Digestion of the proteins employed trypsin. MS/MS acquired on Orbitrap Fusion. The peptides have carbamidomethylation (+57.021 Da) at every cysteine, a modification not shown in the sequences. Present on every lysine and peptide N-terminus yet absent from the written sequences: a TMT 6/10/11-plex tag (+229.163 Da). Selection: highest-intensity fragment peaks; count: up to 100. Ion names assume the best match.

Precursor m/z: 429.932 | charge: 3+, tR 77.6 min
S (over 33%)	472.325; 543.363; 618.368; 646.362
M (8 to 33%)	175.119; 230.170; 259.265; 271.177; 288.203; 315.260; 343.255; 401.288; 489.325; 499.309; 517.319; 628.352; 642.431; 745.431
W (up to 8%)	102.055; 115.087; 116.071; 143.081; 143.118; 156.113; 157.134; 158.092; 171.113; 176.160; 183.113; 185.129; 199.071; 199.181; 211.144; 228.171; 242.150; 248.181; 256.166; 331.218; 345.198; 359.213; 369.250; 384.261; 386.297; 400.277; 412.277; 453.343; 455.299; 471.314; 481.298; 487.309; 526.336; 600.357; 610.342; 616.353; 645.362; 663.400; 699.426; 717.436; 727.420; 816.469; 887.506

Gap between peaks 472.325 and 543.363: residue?
Subtraction gives 71.038, which matches the residue mass of alanine (A) (71.037).

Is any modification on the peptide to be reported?
No, nothing to report.

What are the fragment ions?
102.055 is immonium E, 115.087 is int(AA-CO), 143.081 is int(AA), 143.118 is int(VA-CO), 157.134 is int(AI-CO), 158.092 is y1-NH3+, 171.113 is int(VA), 175.119 is y1+, 185.129 is int(AI), 230.170 is intact tag, 242.150 is int(VAA), 256.166 is int(AAI), 271.177 is y2-NH3+, 288.203 is y2+, 315.260 is a1+, 343.255 is b1+, 369.250 is int(AAIL), 384.261 is y3-NH3+, 401.288 is y3+, 412.277 is b2-H2O+, 455.299 is y4-NH3+, 472.325 is y4+, 489.325 is a3+, 499.309 is b3-H2O+, 517.319 is b3+, 526.336 is y5-NH3+, 543.363 is y5+, 618.368 is a4+, 628.352 is b4-H2O+, 642.431 is y6+, 646.362 is b4+, 717.436 is a5+, 727.420 is b5-H2O+, 745.431 is b5+, 816.469 is b6+, 887.506 is b7+

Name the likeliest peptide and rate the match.
LSSEVAAILR
Estimated probability: 99%

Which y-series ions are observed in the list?
y1, y2, y3, y4, y5 and y6.

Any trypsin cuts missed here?
No.